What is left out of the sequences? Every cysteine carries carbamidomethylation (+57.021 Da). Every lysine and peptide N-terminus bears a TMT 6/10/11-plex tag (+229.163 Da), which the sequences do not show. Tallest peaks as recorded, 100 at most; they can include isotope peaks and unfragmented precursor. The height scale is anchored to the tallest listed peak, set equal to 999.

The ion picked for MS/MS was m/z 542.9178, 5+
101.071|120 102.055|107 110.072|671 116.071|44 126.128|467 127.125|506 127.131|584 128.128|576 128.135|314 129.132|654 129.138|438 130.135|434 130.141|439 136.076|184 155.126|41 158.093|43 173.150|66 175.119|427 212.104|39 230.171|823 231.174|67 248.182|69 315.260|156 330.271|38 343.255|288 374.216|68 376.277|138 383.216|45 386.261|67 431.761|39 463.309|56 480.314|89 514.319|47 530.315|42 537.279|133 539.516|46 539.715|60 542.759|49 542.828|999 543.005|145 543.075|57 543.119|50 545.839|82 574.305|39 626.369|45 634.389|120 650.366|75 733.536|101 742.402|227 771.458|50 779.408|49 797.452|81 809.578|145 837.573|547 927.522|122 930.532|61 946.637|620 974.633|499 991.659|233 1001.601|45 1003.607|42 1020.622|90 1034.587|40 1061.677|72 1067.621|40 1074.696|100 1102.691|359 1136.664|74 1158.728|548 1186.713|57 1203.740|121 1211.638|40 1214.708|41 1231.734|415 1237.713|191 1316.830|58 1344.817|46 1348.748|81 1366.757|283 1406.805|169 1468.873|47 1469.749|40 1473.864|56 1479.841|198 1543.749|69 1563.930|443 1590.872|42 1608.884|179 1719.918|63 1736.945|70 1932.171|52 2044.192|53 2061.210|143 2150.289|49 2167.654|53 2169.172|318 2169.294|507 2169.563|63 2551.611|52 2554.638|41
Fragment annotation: 175.119 (y1 +R); 374.216 (y3 +AQ); 537.279 (y4 +Y); 650.366 (y5 +I); 779.408 (y6 +E); 1136.664 (y7 +K); 1237.713 (y8 +T); 1366.757 (y9 +E); 1479.841 (y10 +I); 1608.884 (y11 +E); 1736.945 (y12 +Q); 343.255 (b1 +I); 480.314 (b2 +H); 837.573 (b3 +K); 974.633 (b4 +H); 1102.691 (b5 +Q); 1231.734 (b6 +E); 1344.817 (b7 +I); 1473.864 (b8 +E); 1932.171 (b10 +TK); 2061.210 (b11 +E); 158.093 (y1-17); 1348.748 (y9-18); 1590.872 (y11-18); 1719.918 (y12-17); 1214.708 (b6-17); 2044.192 (b11-17); 315.260 (a1); 809.578 (a3); 946.637 (a4); 1074.696 (a5); 1203.740 (a6); 1316.830 (a7); 539.516 (parent-17^5); 101.071 (immonium Q); 102.055 (immonium E); 110.072 (immonium H); 136.076 (immonium Y); 230.171 (tag ion); 126.128 (reporter ion); 127.125 (reporter ion); 127.131 (reporter ion); 128.128 (reporter ion); 128.135 (reporter ion); 129.132 (reporter ion); 129.138 (reporter ion); 130.135 (reporter ion); 130.141 (reporter ion); 231.174 (tag ion+i); 539.715 (parent-17^5+i)
Leading candidate: IHKHQEIETKEIYAQR
Confidence: very high
Mods: only the fixed ones
Elemental formula: C113[13C]12H203N30[15N]3O33
Monoisotopic mass: 2709.5535 Da
Mass error: -0.3 ppm
Bonds covered: 14 of 15
From protein: Centriole and centriolar satellite protein OFD1 (OFD1, O75665)
Protein positions: 271-286
Precursor neutral mass: 2709.553 Da
Order not shown by the fragments: A14-Q15

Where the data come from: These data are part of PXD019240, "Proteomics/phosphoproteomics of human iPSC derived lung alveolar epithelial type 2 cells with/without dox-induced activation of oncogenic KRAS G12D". Organism of origin: Homo sapiens. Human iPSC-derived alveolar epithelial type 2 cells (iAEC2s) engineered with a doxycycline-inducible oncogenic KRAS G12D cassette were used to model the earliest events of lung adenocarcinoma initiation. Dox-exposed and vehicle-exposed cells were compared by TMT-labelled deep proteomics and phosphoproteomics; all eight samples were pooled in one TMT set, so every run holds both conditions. The sample: strain: iPSC line with NKX2-1 GFP and SFTPC tdTomato reporters; material: iPSC-derived alveolar epithelial type 2 cells; genotype: doxycycline-inducible KRAS G12D in AAVS1; extract: whole proteome; tmt mix: doxycycline vs vehicle. Digestion protease: trypsin. Tandem mass spectra were obtained on Q Exactive HF-X. Fragment m/z values are singly charged equivalents where a charge could be assigned, and as recorded otherwise.